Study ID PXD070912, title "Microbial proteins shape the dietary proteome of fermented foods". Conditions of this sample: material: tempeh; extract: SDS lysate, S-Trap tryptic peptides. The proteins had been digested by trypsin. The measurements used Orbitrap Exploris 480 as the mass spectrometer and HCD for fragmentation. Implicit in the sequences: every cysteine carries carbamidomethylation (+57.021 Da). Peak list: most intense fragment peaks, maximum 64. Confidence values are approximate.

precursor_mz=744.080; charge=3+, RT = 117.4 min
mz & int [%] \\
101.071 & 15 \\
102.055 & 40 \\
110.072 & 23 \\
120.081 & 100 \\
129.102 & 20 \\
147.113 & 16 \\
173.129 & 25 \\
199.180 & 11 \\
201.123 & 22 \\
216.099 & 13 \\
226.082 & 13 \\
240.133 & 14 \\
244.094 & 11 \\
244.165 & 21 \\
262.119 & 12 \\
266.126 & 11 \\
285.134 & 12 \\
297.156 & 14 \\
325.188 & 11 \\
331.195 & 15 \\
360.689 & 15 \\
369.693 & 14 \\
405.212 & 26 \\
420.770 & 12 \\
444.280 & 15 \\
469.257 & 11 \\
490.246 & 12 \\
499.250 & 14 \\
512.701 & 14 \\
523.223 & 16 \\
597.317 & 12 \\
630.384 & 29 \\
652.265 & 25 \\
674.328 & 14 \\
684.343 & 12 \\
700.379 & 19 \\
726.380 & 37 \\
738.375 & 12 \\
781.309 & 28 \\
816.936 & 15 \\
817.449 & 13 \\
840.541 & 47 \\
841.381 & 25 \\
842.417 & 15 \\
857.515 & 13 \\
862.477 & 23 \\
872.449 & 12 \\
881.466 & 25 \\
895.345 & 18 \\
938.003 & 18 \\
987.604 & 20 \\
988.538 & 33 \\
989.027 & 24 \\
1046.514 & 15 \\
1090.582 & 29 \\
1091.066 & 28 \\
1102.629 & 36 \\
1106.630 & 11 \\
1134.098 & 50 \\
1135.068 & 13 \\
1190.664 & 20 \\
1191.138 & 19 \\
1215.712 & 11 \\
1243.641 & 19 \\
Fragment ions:
m/z 101.071: Imm-Q
m/z 120.081: Imm-F
m/z 129.102: y(1)-H2O
m/z 147.113: y(1)
m/z 216.099: internal AGS
m/z 297.156: b(3)
m/z 420.770: y(7)^2+
m/z 738.375: b(8)-H2O
m/z 840.541: y(7)
m/z 987.604: y(8)
m/z 1102.629: y(9)
m/z 1215.712: y(10)
Best candidate: PQAGSITTATSLDFPALWLLK
Certainty: probable
Calculated mass: 2229.2045 Da; Cleavages seen: 6 of 20; Measured neutral mass: 2229.218 Da; Cleavage: one end was not made by the enzyme; Stretches of unproven order: P1-A3, G4-S11, P15-L20